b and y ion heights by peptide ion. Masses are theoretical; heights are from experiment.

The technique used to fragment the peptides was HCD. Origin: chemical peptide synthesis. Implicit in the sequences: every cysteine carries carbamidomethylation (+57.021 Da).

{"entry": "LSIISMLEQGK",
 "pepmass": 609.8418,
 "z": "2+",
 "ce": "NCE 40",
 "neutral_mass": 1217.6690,
 "msms": [[147.113, 514, "y1+"], [201.123, 1000, "b2+"], [204.134, 331, "y2+"], [314.207, 82, "b3+"], [332.193, 417, "y3+"], [461.235, 284, "y4+"], [514.324, 113, "b5+"], [574.320, 293, "y5+"], [705.360, 155, "y6+"], [792.392, 665, "y7+"], [905.476, 336, "y8+"], [1018.560, 62, "y9+"]]}

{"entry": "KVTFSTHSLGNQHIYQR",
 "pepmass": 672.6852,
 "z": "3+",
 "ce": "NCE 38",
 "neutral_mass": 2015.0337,
 "msms": [[175.119, 1000, "y1+"], [303.178, 156, "y2+"], [466.241, 590, "y3+"], [579.325, 335, "y4+"], [676.845, 150, "y11++"], [716.384, 378, "y5+"], [727.368, 95, "y12++"], [844.442, 161, "y6+"], [888.457, 289, "b8+"], [944.477, 309, "y16++"], [1015.507, 567, "y8+"], [1128.591, 373, "y9+"], [1215.623, 623, "y10+"]]}

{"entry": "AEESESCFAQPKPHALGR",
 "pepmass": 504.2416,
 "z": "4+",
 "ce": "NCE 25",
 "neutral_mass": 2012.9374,
 "msms": [[175.119, 41, "y1+"], [201.087, 1000, "b2+"], [325.690, 60, "y6++"], [330.130, 142, "b3+"], [345.224, 32, "y3+"], [407.900, 68, "y11+++"], [416.262, 62, "y4+"], [438.264, 513, "y8++"], [461.243, 118, "y12+++"], [490.254, 492, "y13+++"], [502.293, 139, "y9++"], [533.268, 225, "y14+++"], [537.812, 478, "y10++"], [562.279, 946, "y15+++"], [605.293, 839, "y16+++"], [611.346, 497, "y11++"], [648.307, 46, "y17+++"], [650.373, 141, "y6+"], [691.362, 286, "y12++"], [734.878, 547, "y13++"], [793.267, 79, "b7+"], [799.399, 151, "y14++"], [842.915, 106, "y15++"], [875.521, 60, "y8+"]]}

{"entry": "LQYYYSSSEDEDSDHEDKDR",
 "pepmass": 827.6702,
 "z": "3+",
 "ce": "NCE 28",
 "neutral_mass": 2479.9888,
 "msms": [[175.119, 57, "y1+"], [242.150, 648, "b2+"], [405.213, 218, "b3+"], [418.241, 41, "y3+"], [799.369, 149, "y6+"], [818.372, 169, "b6+"], [832.319, 243, "y14++"], [875.835, 492, "y15++"], [957.367, 694, "y16++"], [1038.899, 476, "y17++"], [1120.430, 1000, "y18++"]]}

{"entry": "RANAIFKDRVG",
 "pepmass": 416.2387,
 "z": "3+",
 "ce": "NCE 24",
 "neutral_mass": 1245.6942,
 "msms": [[175.108, 13, "y2+"], [207.116, 13, "b4++"], [263.658, 33, "b5++"], [287.669, 99, "y5++"], [331.209, 62, "y3+"], [342.188, 96, "b3+"], [361.203, 344, "y6++"], [401.240, 10, "b7++"], [413.226, 1000, "b4+"], [417.745, 28, "y7++"], [446.236, 344, "y4+"], [453.264, 12, "y8++"], [458.754, 26, "b8++"], [510.285, 8, "y9++"], [526.310, 461, "b5+"], [536.804, 6, "b9++"], [545.804, 13, "y10++"], [574.331, 376, "y5+"], [673.378, 117, "b6+"], [721.399, 558, "y6+"], [834.483, 10, "y7+"]]}

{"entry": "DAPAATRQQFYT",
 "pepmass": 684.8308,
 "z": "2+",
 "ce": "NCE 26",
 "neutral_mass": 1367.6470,
 "msms": [[120.066, 29, "y1+"], [187.071, 48, "b2+"], [283.129, 227, "y2+"], [284.124, 68, "b3+"], [355.161, 69, "b4+"], [406.206, 6, "b8++"], [426.198, 57, "b5+"], [430.197, 38, "y3+"], [470.236, 103, "b9++"], [527.246, 15, "b6+"], [543.770, 224, "b10++"], [558.256, 13, "y4+"], [591.799, 1000, "y10++"], [625.302, 108, "b11++"], [627.317, 18, "y11++"], [683.347, 40, "b7+"], [686.314, 8, "y5+"], [811.406, 46, "b8+"], [842.416, 45, "y6+"], [939.464, 169, "b9+"], [943.463, 113, "y7+"], [1014.500, 112, "y8+"], [1085.537, 68, "y9+"], [1086.533, 293, "b10+"], [1182.590, 52, "y10+"], [1249.596, 12, "b11+"]]}

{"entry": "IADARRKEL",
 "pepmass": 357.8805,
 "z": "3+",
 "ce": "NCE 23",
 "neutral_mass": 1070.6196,
 "msms": [[132.102, 5, "y1+"], [185.128, 35, "b2+"], [300.155, 4, "b3+"], [386.743, 197, "y6++"], [406.248, 6, "b7++"], [444.257, 1000, "y7++"], [470.770, 7, "b8++"], [479.775, 150, "y8++"], [545.341, 4, "y4+"]]}

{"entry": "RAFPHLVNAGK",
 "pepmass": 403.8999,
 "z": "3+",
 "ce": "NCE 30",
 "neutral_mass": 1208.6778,
 "msms": [[147.113, 156, "y1+"], [204.134, 181, "y2+"], [228.146, 60, "b2+"], [236.637, 32, "b4++"], [275.171, 181, "y3+"], [305.166, 1000, "b5++"], [361.708, 388, "b6++"], [369.716, 10, "y7++"], [375.214, 847, "b3+"], [389.214, 237, "y4+"], [411.243, 171, "b7++"], [418.243, 32, "y8++"], [468.264, 316, "b8++"], [472.267, 483, "b4+"], [488.283, 313, "y5+"], [503.783, 114, "b9++"], [532.293, 40, "b10++"], [601.367, 316, "y6+"], [609.326, 449, "b5+"], [722.410, 54, "b6+"], [738.426, 61, "y7+"], [821.478, 23, "b7+"]]}

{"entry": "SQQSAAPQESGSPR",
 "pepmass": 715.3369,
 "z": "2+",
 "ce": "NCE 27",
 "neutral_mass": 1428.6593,
 "msms": [[175.119, 11, "y1+"], [216.098, 267, "b2+"], [272.172, 57, "y2+"], [344.156, 134, "b3+"], [359.204, 16, "y3+"], [416.225, 46, "y4+"], [429.209, 88, "y8++"], [431.188, 73, "b4+"], [464.728, 14, "y9++"], [502.226, 74, "b5+"], [503.257, 78, "y5+"], [573.263, 199, "b6+"], [607.792, 130, "y12++"], [632.300, 42, "y6+"], [760.358, 18, "y7+"], [857.411, 1000, "y8+"], [927.417, 22, "b9+"], [928.448, 428, "y9+"], [999.485, 182, "y10+"], [1086.517, 289, "y11+"], [1214.576, 150, "y12+"]]}

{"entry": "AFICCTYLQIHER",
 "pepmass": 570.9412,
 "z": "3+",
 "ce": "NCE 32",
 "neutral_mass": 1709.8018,
 "msms": [[175.119, 206, "y1+"], [219.113, 896, "b2+"], [304.162, 244, "y2+"], [332.197, 49, "b3+"], [441.220, 733, "y3+"], [479.759, 54, "y7++"], [530.283, 182, "y8++"], [554.305, 484, "y4+"], [610.298, 403, "y9++"], [682.363, 730, "y5+"], [690.313, 1000, "y10++"], [746.855, 241, "y11++"], [795.447, 716, "y6+"], [958.510, 669, "y7+"], [1059.558, 718, "y8+"], [1219.589, 416, "y9+"]]}

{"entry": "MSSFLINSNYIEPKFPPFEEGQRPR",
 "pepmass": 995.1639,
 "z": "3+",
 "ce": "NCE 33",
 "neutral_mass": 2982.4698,
 "msms": [[175.119, 122, "y1+"], [219.080, 121, "b2+"], [272.172, 112, "y2+"], [306.112, 137, "b3+"], [453.180, 66, "b4+"], [558.283, 132, "y9++"], [566.264, 84, "b5+"], [606.810, 650, "y10++"], [613.353, 150, "y5+"], [680.344, 136, "y11++"], [742.395, 123, "y6+"], [792.918, 725, "y13++"], [857.439, 151, "y14++"], [871.438, 72, "y7+"], [913.981, 187, "y15++"], [995.513, 1000, "y16++"], [1052.534, 81, "y17++"], [1096.050, 235, "y18++"], [1153.072, 438, "y19++"], [1209.614, 352, "y20++"], [1212.612, 178, "y10+"]]}

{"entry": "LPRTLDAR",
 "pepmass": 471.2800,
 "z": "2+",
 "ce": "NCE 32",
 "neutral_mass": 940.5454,
 "msms": [[175.119, 198, "y1+"], [211.144, 17, "b2+"], [246.156, 1000, "y2+"], [366.212, 15, "y6++"], [367.245, 17, "b3+"], [414.738, 45, "y7++"], [468.293, 12, "b4+"], [575.315, 36, "y5+"], [581.377, 13, "b5+"], [696.404, 768, "b6+"], [767.441, 31, "b7+"]]}